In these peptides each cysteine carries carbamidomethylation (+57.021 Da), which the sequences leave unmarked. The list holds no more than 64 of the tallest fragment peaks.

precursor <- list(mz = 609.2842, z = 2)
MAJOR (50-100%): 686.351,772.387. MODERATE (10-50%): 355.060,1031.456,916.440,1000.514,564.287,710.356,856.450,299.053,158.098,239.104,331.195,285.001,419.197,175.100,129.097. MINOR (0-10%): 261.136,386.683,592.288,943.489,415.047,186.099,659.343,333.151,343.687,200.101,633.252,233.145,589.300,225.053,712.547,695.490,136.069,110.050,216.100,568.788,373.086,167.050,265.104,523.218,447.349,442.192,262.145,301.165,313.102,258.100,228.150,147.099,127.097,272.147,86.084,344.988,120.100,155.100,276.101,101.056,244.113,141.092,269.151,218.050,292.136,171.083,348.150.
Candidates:
* GCGSGLPGKNDR - good, 90%
Molecular formula: C47H80N18O18S
Calculated monoisotopic mass: 1216.5619 Da
Explained intensity: 26%
Backbone bonds with an ion: 5 of 11
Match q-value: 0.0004
Taxon: Homo sapiens
Precursor neutral mass: 1216.554 Da
Order not shown by the fragments: G1-C2, G5-L6, G8-R12
Annotated peaks: 686.35 = y6, 1000.51 = y10, 856.45 = y8, 943.49 = y9, 343.69 = y6 2+, 589.30 = y5

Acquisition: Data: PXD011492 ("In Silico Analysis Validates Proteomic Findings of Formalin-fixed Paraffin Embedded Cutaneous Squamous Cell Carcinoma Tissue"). Origin (species): Homo sapiens. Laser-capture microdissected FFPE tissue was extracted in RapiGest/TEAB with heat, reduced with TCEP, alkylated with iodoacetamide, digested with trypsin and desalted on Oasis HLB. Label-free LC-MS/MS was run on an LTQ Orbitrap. Sample conditions: material: skin tissue, formalin-fixed paraffin-embedded, laser-capture microdissected; clinical group: normal skin. Cleaved with trypsin. The mass spectrometer was LTQ Orbitrap.